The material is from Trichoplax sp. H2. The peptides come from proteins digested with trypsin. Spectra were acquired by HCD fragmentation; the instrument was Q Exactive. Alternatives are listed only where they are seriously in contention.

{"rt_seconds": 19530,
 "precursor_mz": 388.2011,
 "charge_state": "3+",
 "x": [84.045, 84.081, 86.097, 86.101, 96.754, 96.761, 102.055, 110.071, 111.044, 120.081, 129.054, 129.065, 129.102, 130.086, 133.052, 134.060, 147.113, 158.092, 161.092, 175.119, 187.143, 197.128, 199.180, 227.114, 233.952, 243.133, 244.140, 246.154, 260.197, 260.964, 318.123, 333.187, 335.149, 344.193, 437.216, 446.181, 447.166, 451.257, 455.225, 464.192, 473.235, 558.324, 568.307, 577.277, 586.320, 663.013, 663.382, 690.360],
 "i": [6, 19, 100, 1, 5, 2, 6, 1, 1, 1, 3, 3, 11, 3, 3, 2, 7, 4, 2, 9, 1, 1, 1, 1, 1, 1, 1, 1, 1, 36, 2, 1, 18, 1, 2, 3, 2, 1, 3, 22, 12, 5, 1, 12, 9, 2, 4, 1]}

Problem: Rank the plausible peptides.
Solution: KGTGEILEC(+57.02)R (prob. 99%)

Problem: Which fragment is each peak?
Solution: 175.12 y1, 335.15 y2, 464.19 y3, 577.28 y4, 690.36 y5, 344.19 b4, 473.24 b5, 586.32 b6, 158.09 y1-17, 318.12 y2-17, 446.18 y3-18, 447.17 y3-17, 455.23 b5-18, 568.31 b6-18, 558.32 a6, 243.13 int(EI), 84.05 immonium E-18, 84.08 immonium K-17, 86.10 immonium L/I, 102.06 immonium E